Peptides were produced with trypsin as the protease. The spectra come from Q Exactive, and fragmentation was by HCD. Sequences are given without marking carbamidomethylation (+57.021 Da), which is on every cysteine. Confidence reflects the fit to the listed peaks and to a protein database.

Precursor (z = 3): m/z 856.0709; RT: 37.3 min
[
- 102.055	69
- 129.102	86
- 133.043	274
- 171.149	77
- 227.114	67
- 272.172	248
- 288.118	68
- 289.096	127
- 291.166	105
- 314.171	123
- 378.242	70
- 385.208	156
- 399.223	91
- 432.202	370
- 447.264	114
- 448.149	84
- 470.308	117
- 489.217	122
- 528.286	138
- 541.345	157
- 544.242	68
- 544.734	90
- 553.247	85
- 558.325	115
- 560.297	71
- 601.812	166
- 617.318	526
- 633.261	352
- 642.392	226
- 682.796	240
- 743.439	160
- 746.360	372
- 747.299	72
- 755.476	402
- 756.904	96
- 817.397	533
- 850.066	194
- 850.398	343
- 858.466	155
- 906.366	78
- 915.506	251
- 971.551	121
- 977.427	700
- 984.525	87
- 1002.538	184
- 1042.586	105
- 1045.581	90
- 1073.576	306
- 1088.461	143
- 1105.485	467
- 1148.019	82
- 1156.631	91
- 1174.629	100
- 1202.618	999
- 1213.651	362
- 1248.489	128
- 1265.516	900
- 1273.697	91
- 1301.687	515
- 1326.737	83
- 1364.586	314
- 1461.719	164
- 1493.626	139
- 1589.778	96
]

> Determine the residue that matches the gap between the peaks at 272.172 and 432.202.
gap=160.030; residue=cysteine (C) with carbamidomethylation; residue mass=160.031

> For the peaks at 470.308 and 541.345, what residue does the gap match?
Taking the difference yields 71.037, in agreement with alanine (A), residue mass 71.037.

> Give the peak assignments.
ion	m/z
y2 +PR	272.172
y3 +C	432.202
y4 +K	560.297
y5 +G	617.318
y6 +E	746.360
y7 +A	817.397
y8 +C	977.427
y8^2	489.217
y9 +Q	1105.485
y9^2	553.247
y10 +C	1265.516
y10^2	633.261
y11 +V	1364.586
y11^2	682.796
y12 +E	1493.626
y15^2 +CSA	906.366
b4	470.308
b5 +A	541.345
b6 +T	642.392
b7 +L	755.476
b7^2	378.242
b8 +C	915.506
b9 +S	1002.538
b10 +A	1073.576
b11 +E	1202.618
b11^2	601.812
b12 +V	1301.687
b13 +C	1461.719
b14 +Q	1589.778
b20^2	1148.019
y9-NH3	1088.461
y9-H2O^2	544.242
y9-NH3^2	544.734
y10-NH3	1248.489
b2-NH3	227.114
b9-H2O	984.525
b10-H2O^2	528.286
a10	1045.581
a11	1174.629
a12	1273.697
precursor-H2O^3	850.066
precursor-NH3^3	850.398
SAE internal	288.118
CQ internal	289.096
CSAE internal	448.149
immonium E	102.055
immonium C(cam)	133.043

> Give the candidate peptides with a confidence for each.
SRLLATLCSAEVCQCAEGKCPR (99%)

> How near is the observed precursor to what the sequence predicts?
Theoretical m/z 856.0713; mass error -0.4 ppm.